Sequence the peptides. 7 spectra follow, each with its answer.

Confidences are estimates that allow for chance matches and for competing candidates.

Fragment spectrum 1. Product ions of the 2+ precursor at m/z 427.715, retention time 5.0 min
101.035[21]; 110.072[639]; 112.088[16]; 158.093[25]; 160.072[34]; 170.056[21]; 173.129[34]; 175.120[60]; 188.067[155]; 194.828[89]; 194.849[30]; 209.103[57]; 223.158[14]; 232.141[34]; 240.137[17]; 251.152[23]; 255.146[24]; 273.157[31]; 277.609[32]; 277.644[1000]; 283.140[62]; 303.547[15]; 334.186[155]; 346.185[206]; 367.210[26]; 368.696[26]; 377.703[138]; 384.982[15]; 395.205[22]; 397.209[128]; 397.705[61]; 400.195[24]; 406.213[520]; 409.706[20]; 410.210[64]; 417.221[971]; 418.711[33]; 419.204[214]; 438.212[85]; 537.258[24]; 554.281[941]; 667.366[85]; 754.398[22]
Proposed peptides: {"[Carbamyl]-GSLHANGR": "99%"}
Monoisotopic mass: 853.4155 Da; Share of listed intensity explained: 82%; Backbone bonds with an ion: 7 of 7; Protein: Ceruloplasmin (CP, P00450); Residues: 563-570; Precursor neutral mass: 853.415 Da
Assigned peaks: 101.035: b1, 110.072: imm. H, 112.088: imm. R-NH3, 158.093: y1-NH3, 160.072: a2, 170.056: b2-H2O, 175.120: y1, 188.067: b2, 209.103: internal HA, 223.158: internal LH-CO, 232.141: y2, 251.152: internal LH, 273.157: a3, 277.644: y5++, 283.140: b3-H2O, 334.186: y6++, 346.185: y3, 368.696: y7-H2O++, 377.703: y7++, 400.195: y4-NH3, 417.221: y4, 418.711: precursor-H2O++, 419.204: precursor-NH3++, 438.212: b4, 537.258: y5-NH3, 554.281: y5, 667.366: y6, 754.398: y7

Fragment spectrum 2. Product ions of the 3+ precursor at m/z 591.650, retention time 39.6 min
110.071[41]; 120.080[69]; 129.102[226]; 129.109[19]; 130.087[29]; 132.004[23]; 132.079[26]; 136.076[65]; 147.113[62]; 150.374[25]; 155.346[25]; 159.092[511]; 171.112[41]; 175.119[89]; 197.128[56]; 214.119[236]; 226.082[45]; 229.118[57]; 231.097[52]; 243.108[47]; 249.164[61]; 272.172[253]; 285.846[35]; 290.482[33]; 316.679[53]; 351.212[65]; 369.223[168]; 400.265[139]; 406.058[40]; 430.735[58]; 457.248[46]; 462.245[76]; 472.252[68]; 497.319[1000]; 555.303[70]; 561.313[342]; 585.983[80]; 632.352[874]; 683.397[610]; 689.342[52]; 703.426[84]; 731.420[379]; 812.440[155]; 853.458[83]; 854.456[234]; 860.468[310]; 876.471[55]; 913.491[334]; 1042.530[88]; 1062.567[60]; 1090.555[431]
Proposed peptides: {"RASFVAVETEWPPRK": "90%"}
Monoisotopic mass: 1771.9370 Da; Share of listed intensity explained: 78%; Backbone bonds with an ion: 10 of 14; Protein: Desert hedgehog protein (DHH, O43323); Residues: 250-264; Precursor neutral mass: 1771.928 Da
Assigned peaks: 120.080: imm. F, 129.102: y1-H2O, 130.087: y1-NH3, 147.113: y1, 159.092: imm. W, 171.112: internal VA, 229.118: internal VE, 231.097: internal ET, 249.164: y4++, 316.679: b6++, 351.212: internal PPR, 400.265: y3, 430.735: b8++, 457.248: y7++, 462.245: b4, 472.252: b9-H2O++, 497.319: y4, 561.313: b5, 585.983: precursor-NH3+++, 632.352: b6, 683.397: y5, 703.426: a7, 731.420: b7, 812.440: y6, 860.468: b8, 913.491: y7, 1042.530: y8, 1090.555: b10

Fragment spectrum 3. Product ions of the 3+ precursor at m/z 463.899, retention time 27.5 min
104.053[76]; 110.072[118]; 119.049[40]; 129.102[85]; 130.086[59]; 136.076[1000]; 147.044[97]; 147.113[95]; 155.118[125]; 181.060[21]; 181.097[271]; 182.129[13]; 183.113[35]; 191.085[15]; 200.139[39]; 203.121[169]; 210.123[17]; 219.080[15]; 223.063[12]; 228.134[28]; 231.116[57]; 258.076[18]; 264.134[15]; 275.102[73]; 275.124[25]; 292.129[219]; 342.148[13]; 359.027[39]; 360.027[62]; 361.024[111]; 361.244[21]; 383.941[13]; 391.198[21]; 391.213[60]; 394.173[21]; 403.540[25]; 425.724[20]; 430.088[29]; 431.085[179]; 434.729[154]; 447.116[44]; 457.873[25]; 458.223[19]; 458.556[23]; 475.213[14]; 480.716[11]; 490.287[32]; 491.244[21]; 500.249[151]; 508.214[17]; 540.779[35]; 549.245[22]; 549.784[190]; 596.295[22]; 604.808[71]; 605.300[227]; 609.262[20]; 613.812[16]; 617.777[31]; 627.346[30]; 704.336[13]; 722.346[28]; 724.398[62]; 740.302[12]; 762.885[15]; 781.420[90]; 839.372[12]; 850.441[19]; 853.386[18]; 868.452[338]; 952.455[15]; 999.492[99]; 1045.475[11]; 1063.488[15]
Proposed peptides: {"YQVMSGPHETLK": "99%"}
Monoisotopic mass: 1388.6758 Da; Share of listed intensity explained: 71%; Backbone bonds with an ion: 10 of 11; Protein: Zinc finger protein 18 (ZNF18, P17022); Residues: 49-60; Precursor neutral mass: 1388.675 Da
Assigned peaks: 104.053: imm. M, 110.072: imm. H, 129.102: y1-H2O, 130.086: y1-NH3, 136.076: imm. Y, 147.113: y1, 191.085: internal MS-CO, 200.139: internal QV-CO, 203.121: internal VM-CO, 219.080: internal MS, 228.134: internal QV, 231.116: internal VM, 264.134: a2, 275.102: b2-NH3, 292.129: b2, 361.244: y3, 391.198: b3, 391.213: y7++, 425.724: y8-H2O++, 434.729: y8++, 458.223: precursor-NH3+++, 458.556: precursor-NH3+++ iso1, 490.287: y4, 491.244: y9-H2O++, 500.249: y9++, 540.779: y10-H2O++, 549.784: y10++, 604.808: y11-H2O++, 605.300: y11-NH3++, 613.812: y11++, 627.346: y5, 724.398: y6, 781.420: y7, 850.441: y8-H2O, 868.452: y8, 999.492: y9

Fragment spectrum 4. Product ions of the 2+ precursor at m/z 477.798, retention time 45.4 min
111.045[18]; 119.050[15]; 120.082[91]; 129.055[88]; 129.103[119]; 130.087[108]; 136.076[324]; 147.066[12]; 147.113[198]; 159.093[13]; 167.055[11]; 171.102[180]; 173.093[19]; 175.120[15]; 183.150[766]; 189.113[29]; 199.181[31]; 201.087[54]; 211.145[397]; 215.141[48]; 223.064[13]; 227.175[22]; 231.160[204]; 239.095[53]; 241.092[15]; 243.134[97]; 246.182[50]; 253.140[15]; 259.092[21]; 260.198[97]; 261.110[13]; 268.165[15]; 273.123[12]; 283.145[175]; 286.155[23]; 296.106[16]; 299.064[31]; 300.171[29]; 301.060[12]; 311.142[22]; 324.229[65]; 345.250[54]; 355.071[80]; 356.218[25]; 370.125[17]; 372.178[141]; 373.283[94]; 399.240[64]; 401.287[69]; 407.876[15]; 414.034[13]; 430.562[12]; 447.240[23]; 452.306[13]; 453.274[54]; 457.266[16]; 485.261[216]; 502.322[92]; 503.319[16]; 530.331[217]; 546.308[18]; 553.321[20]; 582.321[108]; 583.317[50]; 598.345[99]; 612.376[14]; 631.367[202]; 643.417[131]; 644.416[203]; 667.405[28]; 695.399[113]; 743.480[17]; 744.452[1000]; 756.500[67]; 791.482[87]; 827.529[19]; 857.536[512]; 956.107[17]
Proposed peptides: {"PLLEQ[Deamidated]LLK": "99%"}
Monoisotopic mass: 953.5797 Da; Share of listed intensity explained: 60%; Backbone bonds with an ion: 7 of 7; Protein: Protein FAM9A (FAM9A, Q8IZU1); Residues: 303-310; Precursor neutral mass: 953.581 Da
Assigned peaks: 129.103: y1-H2O, 130.087: y1-NH3, 147.113: y1, 183.150: a2, 199.181: internal LL-CO, 211.145: b2, 215.141: internal LE-CO, 227.175: internal LL, 243.134: internal LE, 259.092: internal EQ[Deamidated], 260.198: y2, 324.229: b3, 356.218: internal LLE, 372.178: internal LEQ[Deamidated], 373.283: y3, 453.274: b4, 485.261: internal LLEQ[Deamidated], 502.322: y4, 631.367: y5, 667.405: a6, 695.399: b6, 744.452: y6, 857.536: y7

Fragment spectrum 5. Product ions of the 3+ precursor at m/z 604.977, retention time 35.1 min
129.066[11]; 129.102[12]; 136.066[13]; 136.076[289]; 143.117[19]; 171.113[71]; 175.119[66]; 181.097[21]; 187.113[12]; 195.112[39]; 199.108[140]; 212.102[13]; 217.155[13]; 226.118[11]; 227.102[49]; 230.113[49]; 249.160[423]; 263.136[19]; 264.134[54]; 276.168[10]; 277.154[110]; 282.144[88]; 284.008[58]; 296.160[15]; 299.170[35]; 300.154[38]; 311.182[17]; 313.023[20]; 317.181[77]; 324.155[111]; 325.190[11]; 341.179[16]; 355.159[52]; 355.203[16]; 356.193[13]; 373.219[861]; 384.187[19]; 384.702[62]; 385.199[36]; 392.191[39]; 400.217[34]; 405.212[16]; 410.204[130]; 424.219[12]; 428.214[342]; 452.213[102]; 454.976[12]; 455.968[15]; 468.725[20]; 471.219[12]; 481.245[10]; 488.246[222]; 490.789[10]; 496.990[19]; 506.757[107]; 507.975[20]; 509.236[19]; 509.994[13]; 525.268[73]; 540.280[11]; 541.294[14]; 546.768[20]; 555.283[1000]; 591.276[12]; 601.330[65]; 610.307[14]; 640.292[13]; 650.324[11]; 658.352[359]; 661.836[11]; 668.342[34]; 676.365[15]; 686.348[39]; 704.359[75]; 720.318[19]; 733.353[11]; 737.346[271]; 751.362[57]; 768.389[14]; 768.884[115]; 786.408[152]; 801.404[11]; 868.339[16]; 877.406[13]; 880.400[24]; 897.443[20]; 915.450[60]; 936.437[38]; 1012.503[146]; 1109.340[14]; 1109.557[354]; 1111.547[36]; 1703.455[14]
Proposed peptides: {"LYPTTQPPEQGLDPTR": "99%"}
Monoisotopic mass: 1811.9054 Da; Share of listed intensity explained: 82%; Backbone bonds with an ion: 11 of 15; Protein: Proline-rich protein 5 (PRR5, P85299); Residues: 322-337; Precursor neutral mass: 1811.909 Da
Assigned peaks: 136.076: imm. Y, 143.117: internal GL-CO, 171.113: internal GL, 175.119: y1, 181.097: internal PT-H2O, 187.113: y3++, 195.112: internal PP, 199.108: internal PT, 212.102: internal TQ-H2O, 226.118: internal QP, 227.102: internal PE, 230.113: internal TQ, 249.160: a2, 276.168: y2, 277.154: b2, 282.144: internal PTT-H2O, 299.170: internal QGL, 300.154: internal PTT, 324.155: internal PPE, 355.159: internal PEQ, 356.193: b3-H2O, 373.219: y3, 384.702: y7-H2O++, 385.199: y7-NH3++, 424.219: internal TQPP, 428.214: internal PTTQ, 452.213: internal QPPE, 471.219: y4-NH3, 488.246: y4, 506.757: y9++, 509.236: internal PPEQG, 525.268: internal PTTQP, 546.768: y10-NH3++, 555.283: y10++, 601.330: y5, 610.307: y11-H2O++, 640.292: internal PEQGLD, 658.352: y6, 676.365: a6, 686.348: b6-H2O, 704.359: b6, 768.884: y14++, 786.408: y7, 897.443: y8-H2O, 915.450: y8, 1012.503: y9, 1109.557: y10

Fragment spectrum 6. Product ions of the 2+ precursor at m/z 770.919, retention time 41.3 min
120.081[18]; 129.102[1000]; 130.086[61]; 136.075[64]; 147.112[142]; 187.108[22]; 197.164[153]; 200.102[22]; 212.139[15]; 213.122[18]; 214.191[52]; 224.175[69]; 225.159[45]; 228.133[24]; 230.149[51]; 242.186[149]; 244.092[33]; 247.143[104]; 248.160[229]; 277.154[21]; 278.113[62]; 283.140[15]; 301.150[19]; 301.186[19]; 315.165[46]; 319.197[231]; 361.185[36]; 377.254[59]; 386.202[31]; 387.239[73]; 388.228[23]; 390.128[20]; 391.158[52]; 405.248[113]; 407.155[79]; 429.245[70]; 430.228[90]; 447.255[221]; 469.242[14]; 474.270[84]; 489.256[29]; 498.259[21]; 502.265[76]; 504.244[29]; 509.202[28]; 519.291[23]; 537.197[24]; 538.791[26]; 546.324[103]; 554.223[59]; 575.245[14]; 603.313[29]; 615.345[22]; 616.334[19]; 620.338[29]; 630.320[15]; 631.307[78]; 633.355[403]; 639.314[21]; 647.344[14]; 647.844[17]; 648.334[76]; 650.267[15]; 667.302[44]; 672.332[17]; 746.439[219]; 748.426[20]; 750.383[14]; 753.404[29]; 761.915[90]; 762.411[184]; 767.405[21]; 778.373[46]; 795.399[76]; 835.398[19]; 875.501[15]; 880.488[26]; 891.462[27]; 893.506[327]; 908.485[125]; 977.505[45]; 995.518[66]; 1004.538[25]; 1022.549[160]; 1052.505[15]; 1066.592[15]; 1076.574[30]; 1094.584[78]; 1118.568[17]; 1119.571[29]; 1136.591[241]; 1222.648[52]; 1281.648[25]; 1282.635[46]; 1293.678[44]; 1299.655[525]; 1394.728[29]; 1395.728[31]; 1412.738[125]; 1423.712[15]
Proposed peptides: {"KIYNEFISVQATK": "99%"}
Monoisotopic mass: 1539.8297 Da; Share of listed intensity explained: 90%; Backbone bonds with an ion: 12 of 12; Protein: Regulator of G-protein signaling 4 (RGS4, P49798); Residues: 113-125; Precursor neutral mass: 1539.823 Da
Assigned peaks: 120.081: imm. F, 129.102: y1-H2O, 130.086: y1-NH3, 136.075: imm. Y, 147.112: y1, 187.108: internal SV, 200.102: internal QA, 214.191: a2, 224.175: b2-H2O, 225.159: b2-NH3, 228.133: internal VQ, 230.149: y2-H2O, 242.186: b2, 244.092: internal NE, 248.160: y2, 277.154: internal IY, 278.113: internal YN, 283.140: internal QAT-H2O, 301.150: internal QAT, 301.186: y3-H2O, 315.165: internal SVQ, 319.197: y3, 377.254: a3, 386.202: internal SVQA, 387.239: b3-H2O, 391.158: internal NEF, 405.248: b3, 407.155: internal YNE, 429.245: y4-H2O, 430.228: y4-NH3, 447.255: y4, 489.256: b8-H2O++, 498.259: b8++, 502.265: b4-NH3, 504.244: internal NEFI, 519.291: b4, 538.791: b9-H2O++, 546.324: y5, 554.223: internal YNEF, 603.313: b10-NH3++, 615.345: y6-H2O, 616.334: y6-NH3, 620.338: a5, 630.320: b5-H2O, 631.307: b5-NH3, 633.355: y6, 647.344: b11++, 647.844: b11++ iso1, 648.334: b5, 746.439: y7, 761.915: precursor-H2O++, 762.411: precursor-NH3++, 767.405: a6, 778.373: b6-NH3, 795.399: b6, 875.501: y8-H2O, 880.488: a7, 891.462: b7-NH3, 893.506: y8, 908.485: b7, 977.505: b8-H2O, 995.518: b8, 1004.538: y9-H2O, 1022.549: y9, 1066.592: a9, 1076.574: b9-H2O, 1094.584: b9, 1119.571: y10-NH3, 1136.591: y10, 1222.648: b10, 1281.648: y11-H2O, 1282.635: y11-NH3, 1293.678: b11, 1299.655: y11, 1394.728: b12, 1395.728: b12 iso1, 1412.738: y12

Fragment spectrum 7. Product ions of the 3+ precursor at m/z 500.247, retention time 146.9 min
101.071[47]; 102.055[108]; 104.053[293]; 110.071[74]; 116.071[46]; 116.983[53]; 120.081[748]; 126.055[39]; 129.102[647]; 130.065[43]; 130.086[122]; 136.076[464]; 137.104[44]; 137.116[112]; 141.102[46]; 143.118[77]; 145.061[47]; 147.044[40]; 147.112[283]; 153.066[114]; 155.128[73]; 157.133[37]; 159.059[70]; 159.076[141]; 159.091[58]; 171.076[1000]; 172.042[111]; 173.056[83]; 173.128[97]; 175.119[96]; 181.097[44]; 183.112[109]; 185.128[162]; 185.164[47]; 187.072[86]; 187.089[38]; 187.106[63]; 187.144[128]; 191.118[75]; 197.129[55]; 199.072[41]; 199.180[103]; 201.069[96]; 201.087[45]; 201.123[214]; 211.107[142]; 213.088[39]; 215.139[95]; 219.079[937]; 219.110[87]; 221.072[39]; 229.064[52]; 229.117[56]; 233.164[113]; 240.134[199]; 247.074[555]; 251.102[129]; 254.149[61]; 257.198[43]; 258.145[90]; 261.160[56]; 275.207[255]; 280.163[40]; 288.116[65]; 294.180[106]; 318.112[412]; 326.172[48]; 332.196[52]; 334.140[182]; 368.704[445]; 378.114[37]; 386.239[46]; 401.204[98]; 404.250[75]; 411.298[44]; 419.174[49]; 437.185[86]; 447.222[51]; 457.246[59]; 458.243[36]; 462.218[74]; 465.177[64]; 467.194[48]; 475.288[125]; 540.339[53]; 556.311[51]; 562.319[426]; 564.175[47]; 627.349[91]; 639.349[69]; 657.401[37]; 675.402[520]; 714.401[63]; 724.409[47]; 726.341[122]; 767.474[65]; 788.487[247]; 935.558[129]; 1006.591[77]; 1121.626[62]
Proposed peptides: {"DMMDAFILSAEKK": "99%"}
Monoisotopic mass: 1497.7207 Da; Share of listed intensity explained: 49%; Backbone bonds with an ion: 11 of 12; Protein: Cytochrome P450 1B1 (CYP1B1, Q16678); Residues: 291-303; Precursor neutral mass: 1497.719 Da
Assigned peaks: 102.055: imm. E, 104.053: imm. M, 120.081: imm. F, 129.102: y1-H2O, 130.086: y1-NH3, 147.112: y1, 219.079: a2, 229.064: b2-H2O, 247.074: b2, 257.198: y2-H2O, 275.207: y2, 288.116: internal SAE, 318.112: internal MDA, 332.196: internal AFI, 334.140: internal DAF, 378.114: b3, 386.239: y3-H2O, 401.204: internal LSAE, 404.250: y3, 447.222: internal DAFI, 465.177: internal MDAF, 475.288: y4, 562.319: y5, 564.175: b5, 675.402: y6, 788.487: y7, 935.558: y8, 1006.591: y9, 1121.626: y10

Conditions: Sample: Homo sapiens. The peptides result from digestion with trypsin. Fragmentation used: HCD.